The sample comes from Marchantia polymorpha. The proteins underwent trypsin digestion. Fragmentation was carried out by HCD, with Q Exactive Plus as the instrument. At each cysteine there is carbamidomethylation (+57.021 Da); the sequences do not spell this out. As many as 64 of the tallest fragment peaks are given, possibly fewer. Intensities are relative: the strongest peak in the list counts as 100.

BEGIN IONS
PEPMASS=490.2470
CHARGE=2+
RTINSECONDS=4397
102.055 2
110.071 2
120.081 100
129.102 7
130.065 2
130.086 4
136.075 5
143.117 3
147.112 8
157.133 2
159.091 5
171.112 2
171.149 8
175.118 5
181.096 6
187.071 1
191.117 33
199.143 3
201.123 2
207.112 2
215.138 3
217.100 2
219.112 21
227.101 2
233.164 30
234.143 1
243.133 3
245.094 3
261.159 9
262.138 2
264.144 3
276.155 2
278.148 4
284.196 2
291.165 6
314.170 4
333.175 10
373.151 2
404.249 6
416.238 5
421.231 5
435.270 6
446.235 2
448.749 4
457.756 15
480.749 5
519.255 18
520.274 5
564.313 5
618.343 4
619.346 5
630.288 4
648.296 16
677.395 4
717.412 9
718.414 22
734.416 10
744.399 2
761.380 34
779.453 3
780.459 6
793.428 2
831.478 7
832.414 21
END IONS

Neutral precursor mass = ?
Computed: 978.479 Da. Method: (m/z − 1.00728) × 2.

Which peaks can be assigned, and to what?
[(147.112, "y_1 +K"), (276.155, "y_2 +E"), (333.175, "y_3 +G"), (519.255, "y_4 +W"), (648.296, "y_5 +E"), (761.380, "y_6 +I"), (832.414, "y_7 +A"), (219.112, "b_2 +FA"), (129.102, "y_1-18"), (130.086, "y_1-17"), (630.288, "y_5-18"), (191.117, "a_2"), (187.071, "int GE"), (215.138, "int IE-28"), (243.133, "int IE"), (314.170, "int AIE"), (373.151, "int EWG"), (102.055, "immonium E"), (120.081, "immonium F"), (159.091, "immonium W")]

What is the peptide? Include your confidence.
FAIEWGEK
Assignment confidence: very high, 99%
Likely interfering peptide: FIVVDIGSK, 2+, precursor 489.29. Ions: y_2 234.143, b_2 261.159, y_3 291.165, y_4 404.249, y_6 618.343, y_7 717.412